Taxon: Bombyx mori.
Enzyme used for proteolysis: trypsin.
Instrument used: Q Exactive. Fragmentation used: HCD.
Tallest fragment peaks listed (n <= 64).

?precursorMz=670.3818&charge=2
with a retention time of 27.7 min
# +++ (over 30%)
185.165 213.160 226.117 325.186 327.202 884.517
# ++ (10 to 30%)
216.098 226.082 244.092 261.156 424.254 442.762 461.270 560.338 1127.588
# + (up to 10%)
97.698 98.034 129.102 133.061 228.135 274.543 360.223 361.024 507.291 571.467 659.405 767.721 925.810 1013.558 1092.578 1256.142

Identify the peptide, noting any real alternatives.
VINEPQVVTVNK
Reliability: high, 99%
Close rivals: none

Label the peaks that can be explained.
y2 (261.156); y3 (360.223); y4 (461.270); y5 (560.338); y6 (659.405); y8 (884.517); y8^2+ (442.762); y9 (1013.558); b2 (213.160); b3 (327.202); y1-18 (129.102); a2 (185.165); int NE-28 (216.098); int NE-18 (226.082); int PQ (226.117); int IN (228.135); int NE (244.092); int PQV (325.186); int PQVV (424.254)